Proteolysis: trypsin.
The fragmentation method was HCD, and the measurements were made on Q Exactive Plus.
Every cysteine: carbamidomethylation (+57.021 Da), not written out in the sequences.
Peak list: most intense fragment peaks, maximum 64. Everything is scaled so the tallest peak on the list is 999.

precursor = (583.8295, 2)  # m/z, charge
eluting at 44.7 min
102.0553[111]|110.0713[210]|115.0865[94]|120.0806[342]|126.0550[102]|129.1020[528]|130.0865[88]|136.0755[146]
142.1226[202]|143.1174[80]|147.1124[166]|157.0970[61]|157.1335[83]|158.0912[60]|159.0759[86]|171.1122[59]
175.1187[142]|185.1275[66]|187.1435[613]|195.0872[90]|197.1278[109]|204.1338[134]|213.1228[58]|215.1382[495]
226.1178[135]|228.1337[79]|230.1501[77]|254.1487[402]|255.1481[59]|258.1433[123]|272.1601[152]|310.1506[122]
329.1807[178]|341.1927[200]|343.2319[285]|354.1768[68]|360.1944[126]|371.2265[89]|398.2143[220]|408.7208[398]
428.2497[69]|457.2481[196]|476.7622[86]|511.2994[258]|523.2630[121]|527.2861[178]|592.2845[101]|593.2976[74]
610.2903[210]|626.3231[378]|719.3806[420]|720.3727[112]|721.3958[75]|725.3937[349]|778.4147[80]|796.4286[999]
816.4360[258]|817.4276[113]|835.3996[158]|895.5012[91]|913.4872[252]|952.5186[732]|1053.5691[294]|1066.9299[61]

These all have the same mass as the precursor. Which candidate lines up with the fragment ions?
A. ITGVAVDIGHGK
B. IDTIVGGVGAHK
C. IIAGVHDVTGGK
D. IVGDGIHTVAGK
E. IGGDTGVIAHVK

Answer: A

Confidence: secure, 99%
What each peak is: y(8) = 796.4286 | y(10) = 952.5186 | a(2) = 187.1435 | y(1)-H2O = 129.1020 | b(2) = 215.1382 | b(3)-H2O = 254.1487 | y(6) = 626.3231 | y(7) = 725.3937 | y(11) = 1053.5691 | a(4) = 343.2319 | y(5) = 511.2994 | y(4) = 398.2143 | immonium H = 110.0713 | y(3) = 341.1927 | TGVA internal = 329.1807 | y(11)(2+) = 527.2861 | y(1) = 147.1124 | b(3) = 272.1601 | y(2) = 204.1338 | TGV internal = 258.1433 | b(2)-H2O = 197.1278 | y(9) = 895.5012 | GH internal = 195.0872 | b(4) = 371.2265 | y(1)-NH3 = 130.0865 | y(10)(2+) = 476.7622 | TG internal = 159.0759 | y(8)-H2O = 778.4147 | VA-CO internal = 143.1174 | GVA internal = 228.1337 | GV internal = 157.0970 | VA internal = 171.1122
Likely interfering peptide: TAHVNSPQPPPVAYNR, charge 3, m/z 583.30; its peaks: y(1) = 175.1187 | b(3) = 310.1506 | b(5) = 523.2630 | b(6) = 610.2903 | y(6) = 719.3806 | y(7) = 816.4360 | b(8) = 835.3996 | y(8) = 913.4872